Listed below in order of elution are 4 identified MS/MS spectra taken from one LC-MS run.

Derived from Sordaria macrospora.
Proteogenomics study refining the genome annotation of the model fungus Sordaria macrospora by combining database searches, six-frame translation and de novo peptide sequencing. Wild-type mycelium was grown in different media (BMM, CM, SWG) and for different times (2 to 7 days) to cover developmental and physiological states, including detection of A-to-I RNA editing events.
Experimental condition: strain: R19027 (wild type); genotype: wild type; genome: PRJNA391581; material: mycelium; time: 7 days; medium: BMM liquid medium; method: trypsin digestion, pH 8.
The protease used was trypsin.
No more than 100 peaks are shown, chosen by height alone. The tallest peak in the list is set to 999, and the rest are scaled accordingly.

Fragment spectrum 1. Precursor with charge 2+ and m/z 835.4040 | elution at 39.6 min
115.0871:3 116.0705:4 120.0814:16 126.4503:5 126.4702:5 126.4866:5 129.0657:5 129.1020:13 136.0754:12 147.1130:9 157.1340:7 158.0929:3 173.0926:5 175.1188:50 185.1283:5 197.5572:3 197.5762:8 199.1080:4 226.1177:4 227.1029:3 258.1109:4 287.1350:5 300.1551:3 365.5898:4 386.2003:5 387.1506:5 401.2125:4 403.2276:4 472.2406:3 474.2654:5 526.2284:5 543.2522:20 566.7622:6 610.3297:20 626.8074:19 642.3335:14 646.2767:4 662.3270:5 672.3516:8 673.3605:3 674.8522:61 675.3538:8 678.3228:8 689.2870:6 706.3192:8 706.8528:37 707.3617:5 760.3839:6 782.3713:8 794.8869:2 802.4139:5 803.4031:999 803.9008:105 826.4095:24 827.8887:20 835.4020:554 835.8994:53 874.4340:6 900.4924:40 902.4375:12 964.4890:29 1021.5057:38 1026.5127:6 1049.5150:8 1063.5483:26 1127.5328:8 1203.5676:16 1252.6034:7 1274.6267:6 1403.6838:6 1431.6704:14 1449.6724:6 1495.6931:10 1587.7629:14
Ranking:
1) GAEERYPVFM[+15.9949]AVER (confidence 0.90)
Backbone bonds with an ion: 10 of 13
Protein: Glycerol-3-phosphate dehydrogenase [NAD(+)] (SMACR_01427, A0A8S8ZVL7)
Position in protein: 497-510
Order taken from the database: G1-A2, P7-V8, V12-E13
Assigned peaks:
175.1188  y1 +R
403.2276  y3 +VE
474.2654  y4 +A
964.4890  y8
642.3335  y10^2 +RY
706.8528  y11^2 +E
129.0657  b2 +GA
258.1109  b3 +E
387.1506  b4 +E
543.2522  b5 +R
706.3192  b6 +Y
902.4375  b8 +PV
1049.5150  b9 +F
1495.6931  b13
158.0929  y1-NH3
287.1350  y2-NH3
386.2003  y3-NH3
900.4924  y8-CH4SO
610.3297  y10-CH4SO^2
674.8522  y11-CH4SO^2
526.2284  b5-NH3
689.2870  b6-NH3
678.3228  a6
1021.5057  a9
803.4031  prec-CH4SO^2
835.4020  prec^2
120.0814  Imm-F
136.0754  Imm-Y
675.3538  y11-CH4SO^2 iso1
803.9008  prec-CH4SO^2 iso1
835.8994  prec^2 iso1

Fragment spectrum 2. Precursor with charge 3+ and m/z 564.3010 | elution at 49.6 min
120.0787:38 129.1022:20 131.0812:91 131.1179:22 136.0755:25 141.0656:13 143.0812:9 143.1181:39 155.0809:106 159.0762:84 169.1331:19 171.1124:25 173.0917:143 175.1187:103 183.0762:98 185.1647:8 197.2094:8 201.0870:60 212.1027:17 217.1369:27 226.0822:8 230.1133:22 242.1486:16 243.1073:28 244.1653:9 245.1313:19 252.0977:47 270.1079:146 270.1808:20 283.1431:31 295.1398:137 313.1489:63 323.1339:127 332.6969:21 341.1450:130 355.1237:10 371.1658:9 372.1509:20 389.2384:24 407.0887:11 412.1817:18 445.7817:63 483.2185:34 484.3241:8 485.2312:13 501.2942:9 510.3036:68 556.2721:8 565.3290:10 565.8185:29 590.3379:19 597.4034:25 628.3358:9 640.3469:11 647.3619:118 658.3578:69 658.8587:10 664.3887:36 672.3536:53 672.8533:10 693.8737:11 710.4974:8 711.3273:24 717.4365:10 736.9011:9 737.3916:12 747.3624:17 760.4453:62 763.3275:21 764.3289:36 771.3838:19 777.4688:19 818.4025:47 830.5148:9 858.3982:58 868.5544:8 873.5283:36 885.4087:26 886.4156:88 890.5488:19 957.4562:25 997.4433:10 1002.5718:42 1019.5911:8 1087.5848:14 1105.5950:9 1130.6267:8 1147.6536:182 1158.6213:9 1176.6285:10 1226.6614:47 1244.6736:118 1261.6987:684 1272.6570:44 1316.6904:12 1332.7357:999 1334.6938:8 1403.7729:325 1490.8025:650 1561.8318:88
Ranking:
1) EASAANQELLGYLRR (confidence 0.99)
Backbone bonds with an ion: 11 of 14
Protein: Cytochrome P450 55A2 (SMACR_06378, A0A8S8ZM84)
Position in protein: 225-239
Order taken from the database: G11-R14
Assigned peaks:
175.1187  y1 +R
664.3887  y5
332.6969  y5^2
777.4688  y6 +L
389.2384  y6^2
890.5488  y7 +L
445.7817  y7^2
1019.5911  y8 +E
510.3036  y8^2
1147.6536  y9 +Q
1261.6987  y10 +N
1332.7357  y11 +A
1403.7729  y12 +A
1490.8025  y13 +S
1561.8318  y14 +A
201.0870  b2 +EA
590.3379  y4-NH3
647.3619  y5-NH3
760.4453  y6-NH3
873.5283  y7-NH3
1002.5718  y8-NH3
501.2942  y8-H2O^2
1130.6267  y9-NH3
1244.6736  y10-NH3
658.3578  y11-NH3^2
693.8737  y12-NH3^2
736.9011  y13-H2O^2
737.3916  y13-NH3^2
183.0762  b2-H2O
270.1079  b3-H2O
341.1450  b4-H2O
412.1817  b5-H2O
173.0917  a2
131.0812  internal AS-CO
141.0656  internal AS-H2O
143.0812  internal AA
143.1181  internal LG-CO
159.0762  internal AS
171.1124  internal LG
212.1027  internal ASA-H2O
230.1133  internal ASA
243.1073  internal NQ
372.1509  internal NQE
485.2312  internal NQEL
136.0755  Imm-Y
658.8587  y11-NH3^2 iso1

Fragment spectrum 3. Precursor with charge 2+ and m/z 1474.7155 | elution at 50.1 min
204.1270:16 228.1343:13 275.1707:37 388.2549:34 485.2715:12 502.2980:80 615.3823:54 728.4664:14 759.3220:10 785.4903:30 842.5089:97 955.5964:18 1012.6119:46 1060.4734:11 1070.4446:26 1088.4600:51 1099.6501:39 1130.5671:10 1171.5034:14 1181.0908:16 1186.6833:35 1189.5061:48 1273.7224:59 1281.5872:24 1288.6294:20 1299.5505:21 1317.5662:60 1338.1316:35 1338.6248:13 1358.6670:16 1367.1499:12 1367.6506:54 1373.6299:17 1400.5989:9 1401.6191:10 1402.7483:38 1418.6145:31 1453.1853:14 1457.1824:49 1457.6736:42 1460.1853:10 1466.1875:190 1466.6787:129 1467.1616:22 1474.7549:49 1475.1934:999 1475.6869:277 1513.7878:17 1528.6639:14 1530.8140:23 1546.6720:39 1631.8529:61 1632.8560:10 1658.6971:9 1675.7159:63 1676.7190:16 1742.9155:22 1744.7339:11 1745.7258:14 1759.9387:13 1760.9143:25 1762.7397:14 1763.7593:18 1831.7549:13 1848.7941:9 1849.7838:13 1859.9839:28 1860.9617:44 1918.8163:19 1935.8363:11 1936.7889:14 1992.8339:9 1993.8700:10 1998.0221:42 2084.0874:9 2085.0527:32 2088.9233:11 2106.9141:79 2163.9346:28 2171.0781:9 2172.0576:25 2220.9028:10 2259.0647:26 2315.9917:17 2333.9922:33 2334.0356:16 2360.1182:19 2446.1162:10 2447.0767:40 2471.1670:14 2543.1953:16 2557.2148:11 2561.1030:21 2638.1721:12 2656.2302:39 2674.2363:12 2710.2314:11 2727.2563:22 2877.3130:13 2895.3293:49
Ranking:
1) SQGTSQTSSSHTQTQESSSGLGGLLNIAGK (confidence 0.99)
Backbone bonds with an ion: 19 of 29
Protein: DUF7721 domain-containing protein (SMACR_00186, A0A8S9A4J2)
Position in protein: 217-246
Order taken from the database: S1-S9, A28-K30
Assigned peaks:
275.1707  y3 +AGK
388.2549  y4 +I
502.2980  y5 +N
615.3823  y6 +L
728.4664  y7 +L
785.4903  y8 +G
842.5089  y9 +G
955.5964  y10 +L
1012.6119  y11 +G
1099.6501  y12 +S
1186.6833  y13 +S
1273.7224  y14 +S
1402.7483  y15 +E
1530.8140  y16 +Q
1631.8529  y17 +T
1860.9617  y19 +TQ
1998.0221  y20 +H
2085.0527  y21 +S
1088.4600  b11
1189.5061  b12 +T
1317.5662  b13 +Q
1418.6145  b14 +T
1546.6720  b15 +Q
1675.7159  b16 +E
1762.7397  b17 +S
1849.7838  b18 +S
1936.7889  b19 +S
2106.9141  b21 +GL
2163.9346  b22 +G
2334.0356  b24 +GL
2674.2363  b27 +LNI
485.2715  y5-NH3
1513.7878  y16-NH3
1358.6670  y28-NH3^2
759.3220  b8-H2O
1070.4446  b11-H2O
1171.5034  b12-H2O
1299.5505  b13-H2O
1400.5989  b14-H2O
1528.6639  b15-H2O
1658.6971  b16-NH3
1744.7339  b17-H2O
1745.7258  b17-NH3
1831.7549  b18-H2O
1918.8163  b19-H2O
2088.9233  b21-H2O
2656.2302  b27-H2O
2727.2563  b28-H2O
1466.1875  prec-NH3^2
228.1343  internal LN
1466.6787  prec-NH3^2 iso1
1632.8560  y17 iso1
1676.7190  b16 iso1

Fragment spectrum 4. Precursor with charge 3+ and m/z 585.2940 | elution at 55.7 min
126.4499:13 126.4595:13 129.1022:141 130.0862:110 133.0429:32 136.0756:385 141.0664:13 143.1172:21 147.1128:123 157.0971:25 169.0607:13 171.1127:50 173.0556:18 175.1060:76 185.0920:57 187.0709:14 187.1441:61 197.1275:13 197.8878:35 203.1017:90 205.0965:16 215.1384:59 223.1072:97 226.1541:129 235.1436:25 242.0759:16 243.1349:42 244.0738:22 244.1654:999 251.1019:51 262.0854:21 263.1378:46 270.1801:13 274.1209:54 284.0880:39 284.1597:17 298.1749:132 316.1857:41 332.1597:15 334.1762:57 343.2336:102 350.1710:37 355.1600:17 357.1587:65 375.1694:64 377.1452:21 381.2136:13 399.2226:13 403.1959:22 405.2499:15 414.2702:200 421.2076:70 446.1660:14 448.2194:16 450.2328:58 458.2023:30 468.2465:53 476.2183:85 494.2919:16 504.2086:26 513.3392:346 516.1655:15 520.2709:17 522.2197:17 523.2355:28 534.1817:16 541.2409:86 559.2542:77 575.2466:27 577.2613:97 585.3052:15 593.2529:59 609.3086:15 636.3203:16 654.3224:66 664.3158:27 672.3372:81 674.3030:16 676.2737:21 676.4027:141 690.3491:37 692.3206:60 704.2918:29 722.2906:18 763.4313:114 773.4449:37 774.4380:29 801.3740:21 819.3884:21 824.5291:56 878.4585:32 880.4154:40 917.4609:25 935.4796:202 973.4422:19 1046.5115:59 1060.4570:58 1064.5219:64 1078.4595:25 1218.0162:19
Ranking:
1) TTLC[+57.0215]TLEGDSYVAVPK (confidence 0.99)
Backbone bonds with an ion: 14 of 15
Protein: inositol-3-phosphate synthase (SMACR_06543, A0A8S8ZXD5)
Position in protein: 50-65
Order taken from the database: none
Assigned peaks:
147.1128  y1 +K
244.1654  y2 +P
343.2336  y3 +V
414.2702  y4 +A
513.3392  y5 +V
676.4027  y6 +Y
763.4313  y7 +S
878.4585  y8 +D
935.4796  y9 +G
468.2465  y9^2
1064.5219  y10 +E
203.1017  b2 +TT
316.1857  b3 +L
476.2183  b4 +C[+57.0215]
577.2613  b5 +T
690.3491  b6 +L
819.3884  b7 +E
1078.4595  b10 +GDS
129.1022  y1-H2O
130.0862  y1-NH3
226.1541  y2-H2O
917.4609  y9-H2O
1046.5115  y10-H2O
185.0920  b2-H2O
298.1749  b3-H2O
458.2023  b4-H2O
559.2542  b5-H2O
672.3372  b6-H2O
801.3740  b7-H2O
1060.4570  b10-H2O
175.1060  a2
448.2194  a4
143.1172  internal VA-CO
169.0607  internal EG-H2O
171.1127  internal VA
173.0556  internal GD
187.0709  internal EG
187.1441  internal TL-CO
197.1275  internal VP
215.1384  internal TL
223.1072  internal SY-CO
235.1436  internal YV-CO
243.1349  internal LE
244.0738  internal C[+57.0215]T-H2O
251.1019  internal SY
262.0854  internal C[+57.0215]T
263.1378  internal YV
270.1801  internal VAV
274.1209  internal LC[+57.0215]
332.1597  internal SYV-H2O
334.1762  internal YVA
350.1710  internal SYV
357.1587  internal TLC[+57.0215]-H2O
375.1694  internal TLC[+57.0215]
421.2076  internal SYVA
504.2086  internal C[+57.0215]TLE
133.0429  Imm-C(cam)
136.0756  Imm-Y